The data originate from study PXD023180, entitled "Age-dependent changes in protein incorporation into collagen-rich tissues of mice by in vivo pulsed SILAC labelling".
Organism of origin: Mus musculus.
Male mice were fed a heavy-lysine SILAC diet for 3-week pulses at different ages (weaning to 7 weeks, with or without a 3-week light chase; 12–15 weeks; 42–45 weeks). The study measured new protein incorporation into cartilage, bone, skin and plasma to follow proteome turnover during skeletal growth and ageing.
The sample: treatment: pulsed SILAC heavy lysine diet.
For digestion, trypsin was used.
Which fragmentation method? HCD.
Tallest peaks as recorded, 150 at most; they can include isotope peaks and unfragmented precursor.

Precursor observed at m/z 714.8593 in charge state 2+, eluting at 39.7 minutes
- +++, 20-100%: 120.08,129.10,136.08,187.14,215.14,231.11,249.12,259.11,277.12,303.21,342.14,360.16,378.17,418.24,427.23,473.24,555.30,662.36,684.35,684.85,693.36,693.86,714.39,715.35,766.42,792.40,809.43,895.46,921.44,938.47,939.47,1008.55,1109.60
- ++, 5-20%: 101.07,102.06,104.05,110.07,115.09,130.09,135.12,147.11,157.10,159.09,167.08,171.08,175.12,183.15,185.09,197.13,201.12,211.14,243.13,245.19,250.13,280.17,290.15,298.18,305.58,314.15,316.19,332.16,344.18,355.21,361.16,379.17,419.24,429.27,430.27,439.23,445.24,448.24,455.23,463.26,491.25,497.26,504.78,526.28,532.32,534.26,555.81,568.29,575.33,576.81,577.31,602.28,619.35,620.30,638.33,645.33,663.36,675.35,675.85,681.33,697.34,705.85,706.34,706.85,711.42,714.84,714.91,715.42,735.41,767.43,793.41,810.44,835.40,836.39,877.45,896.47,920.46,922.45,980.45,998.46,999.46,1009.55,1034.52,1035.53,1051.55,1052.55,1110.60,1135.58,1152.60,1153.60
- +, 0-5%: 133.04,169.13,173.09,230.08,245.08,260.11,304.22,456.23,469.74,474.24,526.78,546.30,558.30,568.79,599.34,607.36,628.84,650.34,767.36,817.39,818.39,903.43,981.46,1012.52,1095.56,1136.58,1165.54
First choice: EFTLEFSR(+0.98)DRK (probable, 90%)
Formula: C63H97N17O21 | Matched intensity: 52% | Cleavages seen: 10 of 10 | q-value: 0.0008 | Residues the ladder does not order: none
Ions assigned: 249.12 (a2+), 360.16 (b3-H2O+), 809.43 (y6+), 938.47 (y7+), 303.21 (y2+), 378.17 (b3+), 277.12 (b2+), 187.14 (int(TL-CO)), 662.36 (y5+), 418.24 (y3+), 120.08 (immonium F), 259.11 (b2-H2O+), 921.44 (y7-NH3+), 215.14 (int(TL)), 473.24 (b4-H2O+), 792.40 (y6-NH3+), 129.10 (y1-H2O+), 939.47 (y7+ isotope), 1051.55 (y8+), 243.13 (int(LE)), 576.81 (y9++), 1152.60 (y9+), 705.85 (p-H2O++), 706.34 (p-NH3++), 645.33 (y5-NH3+), 344.18 (int(TLE)), 1034.52 (y8-NH3+), 250.13 (a2+ isotope), 1135.58 (y9-NH3+), 361.16 (b3-H2O+ isotope), 147.11 (y1+), 602.28 (b5-H2O+), 1153.60 (y9+ isotope), 491.25 (b4+), 102.06 (a1+), 922.45 (y7-NH3+ isotope), 1052.55 (y8+ isotope), 577.31 (y9++ isotope), 568.29 (y9-NH3++), 526.28 (y8++), 575.33 (y4+), 920.46 (y7-H2O+), 197.13 (int(TL-H2O)), 130.09 (y1-NH3+), 706.85 (p-NH3++ isotope), 379.17 (b3+ isotope), 663.36 (y5+ isotope), 419.24 (y3+ isotope), 1035.53 (y8-NH3+ isotope), 463.26 (a4+), 526.78 (y8++ isotope), 558.30 (y4-NH3+), 304.22 (y2+ isotope), 260.11 (b2-H2O+ isotope), 1136.58 (y9-NH3+ isotope), 650.34 (y10++), 469.74 (y7++), 568.79 (y9-NH3++ isotope), 767.36 (b6+), 474.24 (b4-H2O+ isotope)